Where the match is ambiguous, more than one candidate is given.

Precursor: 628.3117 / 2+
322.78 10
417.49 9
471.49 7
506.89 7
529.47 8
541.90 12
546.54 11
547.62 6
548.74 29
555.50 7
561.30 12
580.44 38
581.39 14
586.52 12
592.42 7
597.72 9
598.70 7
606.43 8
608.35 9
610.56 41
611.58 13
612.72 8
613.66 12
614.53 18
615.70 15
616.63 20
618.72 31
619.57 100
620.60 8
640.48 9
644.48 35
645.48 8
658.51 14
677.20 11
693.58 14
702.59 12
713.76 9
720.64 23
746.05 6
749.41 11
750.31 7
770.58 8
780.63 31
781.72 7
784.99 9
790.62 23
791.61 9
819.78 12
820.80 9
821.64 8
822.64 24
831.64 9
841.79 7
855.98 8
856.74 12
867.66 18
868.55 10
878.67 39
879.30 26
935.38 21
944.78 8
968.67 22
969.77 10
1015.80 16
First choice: ASETSSIYELR [very high, 99%]
Formula: C53H86N14O21 | Monoisotopic mass: 1254.6092 Da | Bonds covered: 6 of 10 | Observed mass: 1254.609 Da
Matched peaks: 417.49 y3, 580.44 y4, 693.58 y5, 780.63 y6, 867.66 y7, 968.67 y8, 658.51 b7-H2O, 619.57 parent-H2O²⁺, 581.39 y4+i, 781.72 y6+i, 868.55 y7+i, 969.77 y8+i

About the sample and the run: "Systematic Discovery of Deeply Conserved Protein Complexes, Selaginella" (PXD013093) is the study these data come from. Derived from Selaginella moellendorffii. Recorded for this sample: run type: fraction series; material: green tissue; extract: native protein extract, size exclusion chromatography; fraction: SEC fraction 20. Digested with trypsin. Instrument | Orbitrap Fusion Lumos. MS2 resolution: low (0.5 m/z tolerance).